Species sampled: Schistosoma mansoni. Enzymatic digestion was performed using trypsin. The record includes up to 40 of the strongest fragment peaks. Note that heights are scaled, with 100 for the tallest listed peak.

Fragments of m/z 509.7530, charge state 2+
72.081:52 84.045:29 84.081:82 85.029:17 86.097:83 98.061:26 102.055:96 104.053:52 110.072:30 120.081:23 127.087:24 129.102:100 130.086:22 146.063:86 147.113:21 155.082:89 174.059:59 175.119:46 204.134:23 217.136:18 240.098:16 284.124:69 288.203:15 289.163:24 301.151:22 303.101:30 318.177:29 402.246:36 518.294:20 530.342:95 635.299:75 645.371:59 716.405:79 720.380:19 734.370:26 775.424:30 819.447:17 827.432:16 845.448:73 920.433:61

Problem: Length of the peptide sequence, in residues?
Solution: 8 residues long.

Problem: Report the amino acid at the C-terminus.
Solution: Arginine, symbol R.

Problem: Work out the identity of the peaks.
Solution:
- 175.119: y1 +R
- 289.163: y2 +N
- 402.246: y3 +L
- 530.342: y4 +K
- 645.371: y5 +D
- 716.405: y6 +A
- 845.448: y7 +E
- 174.059: b1 +[+42.0106]-M
- 303.101: b2 +E
- 827.432: y7-18
- 146.063: a1
- 84.045: immonium E-18
- 84.081: immonium K-17
- 86.097: immonium L/I
- 102.055: immonium E
- 104.053: immonium M

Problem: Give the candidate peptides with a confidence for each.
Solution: [+42.0106]-MEADKLNR (99%)

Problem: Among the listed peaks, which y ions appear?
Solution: y1, y2, y3, y4, y5, y6 and y7.

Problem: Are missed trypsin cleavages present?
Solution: 1; cleavage was missed after K5.

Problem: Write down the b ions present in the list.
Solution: b1 and b2.